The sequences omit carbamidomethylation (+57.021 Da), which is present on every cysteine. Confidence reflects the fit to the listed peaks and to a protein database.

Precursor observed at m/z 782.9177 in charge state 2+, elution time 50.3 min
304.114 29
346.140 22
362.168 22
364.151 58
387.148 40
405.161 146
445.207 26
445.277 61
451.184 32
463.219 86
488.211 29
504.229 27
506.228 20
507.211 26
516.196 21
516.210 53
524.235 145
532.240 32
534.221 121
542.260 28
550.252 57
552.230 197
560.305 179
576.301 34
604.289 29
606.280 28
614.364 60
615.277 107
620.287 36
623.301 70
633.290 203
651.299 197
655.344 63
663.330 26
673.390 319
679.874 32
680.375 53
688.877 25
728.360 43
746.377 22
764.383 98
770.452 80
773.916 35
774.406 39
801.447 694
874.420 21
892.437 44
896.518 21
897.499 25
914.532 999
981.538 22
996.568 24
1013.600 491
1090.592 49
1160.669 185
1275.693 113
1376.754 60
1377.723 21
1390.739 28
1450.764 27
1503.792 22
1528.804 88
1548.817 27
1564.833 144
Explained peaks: y4 445.277, y5 560.305, y6 673.390, y7 801.447, y8 914.532, y9 1013.600, y10 1160.669, y11 1275.693, y12 1376.754, y12++ 688.877, b4 405.161, b5 552.230, b6 651.299, b7 764.383, b8 892.437, y8-H2O 896.518, y8-NH3 897.499, y9-NH3 996.568, y12-H2O++ 679.874, b4-H2O 387.148, b5-H2O 534.221, b6-H2O 633.290, b7-H2O 746.377, a5 524.235, a6 623.301, precursor-H2O++ 773.916, precursor-NH3++ 774.406, precursor 1564.833, STD internal 304.114, TDF-H2O internal 346.140, DFV internal 362.168, TDF internal 364.151, STDF internal 451.184, TDFV internal 463.219, y12-H2O++ M+1 680.375
Possible peptides:
1) TSTDFVIQLDNAIK, 0.99
Modifications: none | Elemental formula: C69H113N17O24 | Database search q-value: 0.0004 | Termini: one end was not made by the enzyme | Order not fixed by the main ion series: T1-S2, N11-K14

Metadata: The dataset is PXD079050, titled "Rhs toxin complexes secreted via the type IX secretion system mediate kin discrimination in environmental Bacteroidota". The sample comes from Chryseobacterium nematophagum. Sample details: material: culture supernatant (secreted proteins); genotype: wild type; time: overnight culture; extract: TCA precipitation. Enzyme used for proteolysis: trypsin. Instrument | timsTOF HT.